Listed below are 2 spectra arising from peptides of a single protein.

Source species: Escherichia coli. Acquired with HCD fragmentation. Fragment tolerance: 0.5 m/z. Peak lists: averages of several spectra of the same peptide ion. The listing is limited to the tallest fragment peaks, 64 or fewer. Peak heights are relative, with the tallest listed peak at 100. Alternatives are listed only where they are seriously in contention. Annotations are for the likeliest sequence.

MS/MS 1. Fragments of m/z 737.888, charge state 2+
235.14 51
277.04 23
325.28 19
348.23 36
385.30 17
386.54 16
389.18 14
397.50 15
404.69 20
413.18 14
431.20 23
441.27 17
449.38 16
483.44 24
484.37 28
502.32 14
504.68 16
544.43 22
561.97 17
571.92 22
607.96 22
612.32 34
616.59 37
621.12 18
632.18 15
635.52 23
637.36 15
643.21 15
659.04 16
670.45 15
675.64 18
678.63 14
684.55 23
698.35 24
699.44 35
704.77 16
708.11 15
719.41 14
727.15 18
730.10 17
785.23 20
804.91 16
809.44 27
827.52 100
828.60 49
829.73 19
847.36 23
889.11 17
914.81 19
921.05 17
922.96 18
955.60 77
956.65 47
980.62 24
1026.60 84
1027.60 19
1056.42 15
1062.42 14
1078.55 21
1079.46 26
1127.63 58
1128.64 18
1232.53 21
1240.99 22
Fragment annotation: 235.14 b2; 348.23 b3; 431.20 b4-H2O; 449.38 b4; 484.37 y4; 502.32 b5-H2O; 612.32 y5; 621.12 y12(2+); 699.44 y6; 827.52 y8; 828.60 y8 13C; 955.60 y9; 956.65 y9 13C; 1026.60 y10; 1027.60 y10 13C; 1127.63 y11; 1128.64 y11 13C
Suggested sequence: M(ox)SLTAQGASQPLVR (confidence 0.99)

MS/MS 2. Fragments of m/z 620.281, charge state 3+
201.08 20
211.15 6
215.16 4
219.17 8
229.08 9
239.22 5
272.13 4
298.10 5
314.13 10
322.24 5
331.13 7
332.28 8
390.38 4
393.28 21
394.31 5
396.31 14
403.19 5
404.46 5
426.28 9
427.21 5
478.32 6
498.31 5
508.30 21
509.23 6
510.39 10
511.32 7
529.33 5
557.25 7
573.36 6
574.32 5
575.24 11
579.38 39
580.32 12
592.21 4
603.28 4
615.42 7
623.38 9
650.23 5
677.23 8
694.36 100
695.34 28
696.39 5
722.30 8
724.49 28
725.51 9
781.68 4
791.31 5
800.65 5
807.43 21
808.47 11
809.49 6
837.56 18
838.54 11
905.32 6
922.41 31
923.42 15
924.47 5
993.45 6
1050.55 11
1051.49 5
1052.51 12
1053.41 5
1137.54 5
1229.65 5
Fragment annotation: 201.08 b2-H2O; 219.17 b2; 314.13 b3-H2O; 322.24 y2; 332.28 b3; 393.28 y3; 394.31 y3 13C; 403.19 b4; 508.30 y4; 509.23 y4 13C; 557.25 b6-H2O; 575.24 b6; 579.38 y5; 580.32 y5 13C; 694.36 y6; 695.34 y6 13C; 722.30 b7; 791.31 b8-H2O; 807.43 y7; 808.47 y7 13C; 922.41 y8; 923.42 y8 13C; 993.45 y9; 1050.55 y10; 1051.49 y10 13C; 1052.51 b11; 1053.41 b11 13C; 1137.54 y11
Suggested sequence: MSLAGDFSGADIDADAFR (confidence 0.99)

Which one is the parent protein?
Protein AsmA (asmA, P28249).

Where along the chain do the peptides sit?
MSLTAQGASQPLVR (68-81), MSLAGDFSGADIDADAFR (428-445).

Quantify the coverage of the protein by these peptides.
32 of 617 residues, which is 5%.